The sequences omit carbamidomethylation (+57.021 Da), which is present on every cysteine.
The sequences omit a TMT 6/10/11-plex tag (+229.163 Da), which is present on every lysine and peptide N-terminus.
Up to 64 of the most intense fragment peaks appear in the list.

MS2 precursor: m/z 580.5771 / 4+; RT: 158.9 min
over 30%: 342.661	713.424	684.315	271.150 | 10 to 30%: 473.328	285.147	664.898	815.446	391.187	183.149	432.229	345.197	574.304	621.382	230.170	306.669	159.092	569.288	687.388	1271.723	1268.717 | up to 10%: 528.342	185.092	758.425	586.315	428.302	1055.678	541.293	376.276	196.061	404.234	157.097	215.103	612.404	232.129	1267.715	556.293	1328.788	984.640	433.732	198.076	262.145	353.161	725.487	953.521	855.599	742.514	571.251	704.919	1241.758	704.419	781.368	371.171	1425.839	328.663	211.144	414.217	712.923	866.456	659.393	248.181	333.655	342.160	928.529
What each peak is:
157.097: internal-PS-CO
159.092: imm W
183.149: internal-PL-CO
185.092: internal-PS
211.144: internal-PL
230.170: cleaved tag
285.147: b3++
333.655: b4-H2O++
342.661: b4++
345.197: b1
353.161: internal-PSW-H2O
371.171: internal-PSW
376.276: y1
391.187: b5++
404.234: a2
414.217: b2-H2O
428.302: y5++
432.229: b2
473.328: y2
528.342: y7++
541.293: a3
569.288: b3
571.251: internal-PSWAE
612.404: y3-NH3
621.382: y8++
664.898: y9++
684.315: b4
704.419: y10-H2O++
704.919: y10-H2O++ iso1
713.424: y10++
725.487: y4-NH3
742.514: y4
781.368: b5
855.599: y5
984.640: y6
1055.678: y7
1241.758: y8
1328.788: y9
1425.839: y10
ID: DSHDPLPSWAELLRPK
Posterior probability: 0.99
PTMs: only the fixed ones
Elemental formula: C100[13C]8H169N25[15N]2O29
Error: +0.2 ppm
Explained intensity: 72%
Species: Homo sapiens
Measured neutral mass: 2318.279 Da

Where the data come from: Organism: Homo sapiens. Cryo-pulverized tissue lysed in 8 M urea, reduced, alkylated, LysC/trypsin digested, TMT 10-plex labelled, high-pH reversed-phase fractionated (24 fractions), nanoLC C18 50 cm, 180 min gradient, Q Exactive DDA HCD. Proteolytic enzyme: trypsin. MS instrument: Q Exactive | fragmentation: HCD.